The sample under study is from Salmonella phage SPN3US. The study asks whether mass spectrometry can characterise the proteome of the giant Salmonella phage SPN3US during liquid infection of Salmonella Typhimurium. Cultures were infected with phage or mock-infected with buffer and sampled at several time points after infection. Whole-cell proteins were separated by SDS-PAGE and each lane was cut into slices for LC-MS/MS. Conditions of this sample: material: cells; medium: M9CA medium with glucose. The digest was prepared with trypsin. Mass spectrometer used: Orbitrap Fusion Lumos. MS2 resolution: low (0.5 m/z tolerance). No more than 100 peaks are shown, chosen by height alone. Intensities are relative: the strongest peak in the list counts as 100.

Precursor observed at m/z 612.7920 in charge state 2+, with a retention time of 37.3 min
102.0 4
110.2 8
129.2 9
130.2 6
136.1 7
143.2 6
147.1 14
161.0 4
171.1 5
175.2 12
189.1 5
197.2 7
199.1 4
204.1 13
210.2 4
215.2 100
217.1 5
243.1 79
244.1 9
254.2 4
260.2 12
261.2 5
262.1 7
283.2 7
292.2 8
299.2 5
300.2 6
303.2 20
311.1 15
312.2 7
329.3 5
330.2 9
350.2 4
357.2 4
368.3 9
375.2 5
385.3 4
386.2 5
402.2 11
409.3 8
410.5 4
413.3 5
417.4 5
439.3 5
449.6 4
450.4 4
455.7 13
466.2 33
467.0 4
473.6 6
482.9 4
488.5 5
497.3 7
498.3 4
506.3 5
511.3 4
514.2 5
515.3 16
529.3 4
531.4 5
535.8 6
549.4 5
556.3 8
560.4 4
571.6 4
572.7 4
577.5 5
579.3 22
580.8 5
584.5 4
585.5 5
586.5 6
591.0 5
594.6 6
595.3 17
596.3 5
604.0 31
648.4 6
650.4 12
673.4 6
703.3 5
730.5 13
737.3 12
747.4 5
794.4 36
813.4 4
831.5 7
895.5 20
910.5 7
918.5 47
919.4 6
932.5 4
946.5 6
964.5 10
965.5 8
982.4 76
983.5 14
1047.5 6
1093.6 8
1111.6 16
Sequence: IESTGSALGM[+15.9949]DK (confidence 99%)
Modifications: oxidation on M10 | Chemical formula: C49H85N13O21S | Calculated mass: 1223.5704 Da | Explained intensity: 47% | Cleavages seen: 10 of 11 | Organism: Salmonella phage | Neutral mass: 1223.569 Da | Stretches of unproven order: M10-D11
Marked peaks: y1-H2O at 129.2 | y1 at 147.1 | a2 at 215.2 | b2 at 243.1 | b3 at 330.2 | y3 at 409.3 | y4 at 466.2 | y5 at 579.3 | p-H2O 2+ at 604.0 | y6 at 650.4 | y7 at 737.3 | y8 at 794.4 | y9 at 895.5 | y10-H2O at 964.5 | y10 at 982.4 | y10 isotope at 983.5 | y11-H2O at 1093.6 | y11 at 1111.6